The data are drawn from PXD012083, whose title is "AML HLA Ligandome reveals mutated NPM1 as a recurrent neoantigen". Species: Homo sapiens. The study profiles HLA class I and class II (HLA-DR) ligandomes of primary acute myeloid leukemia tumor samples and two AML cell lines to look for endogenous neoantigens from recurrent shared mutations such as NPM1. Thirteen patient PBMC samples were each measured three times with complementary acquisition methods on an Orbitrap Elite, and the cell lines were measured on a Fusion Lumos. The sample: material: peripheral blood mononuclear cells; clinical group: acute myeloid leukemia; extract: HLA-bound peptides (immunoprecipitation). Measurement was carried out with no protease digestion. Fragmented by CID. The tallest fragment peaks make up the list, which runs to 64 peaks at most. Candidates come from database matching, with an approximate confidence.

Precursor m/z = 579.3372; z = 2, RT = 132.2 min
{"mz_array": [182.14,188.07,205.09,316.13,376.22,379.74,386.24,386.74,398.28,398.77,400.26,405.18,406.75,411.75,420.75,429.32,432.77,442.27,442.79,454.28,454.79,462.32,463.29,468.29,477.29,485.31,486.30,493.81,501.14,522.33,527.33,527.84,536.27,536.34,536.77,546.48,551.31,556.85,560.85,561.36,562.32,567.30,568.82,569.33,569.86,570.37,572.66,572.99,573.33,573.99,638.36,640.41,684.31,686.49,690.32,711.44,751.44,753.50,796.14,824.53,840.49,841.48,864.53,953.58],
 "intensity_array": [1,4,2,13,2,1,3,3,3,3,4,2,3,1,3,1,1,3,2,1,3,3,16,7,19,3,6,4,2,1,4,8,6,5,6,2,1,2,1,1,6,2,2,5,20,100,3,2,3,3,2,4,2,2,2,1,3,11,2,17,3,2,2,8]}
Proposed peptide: RLKELLAEW
Certainty: confident
Error: -0.5 ppm
Share of listed intensity explained: 25%
Cleavages seen: 6 of 8
From protein: Transmembrane channel-like protein 6 (TMC6, Q7Z403)
Organism: Homo sapiens
Peaks accounted for: 205.09 = y(1) +W | 405.18 = y(3) +AE | 398.28 = b(3) +RLK | 527.33 = b(4) +E | 640.41 = b(5) +L | 753.50 = b(6) +L | 824.53 = b(7) +A | 953.58 = b(8) +E | 477.29 = b(8)(2+) | 316.13 = y(2)-H2O | 468.29 = b(8)-H2O(2+)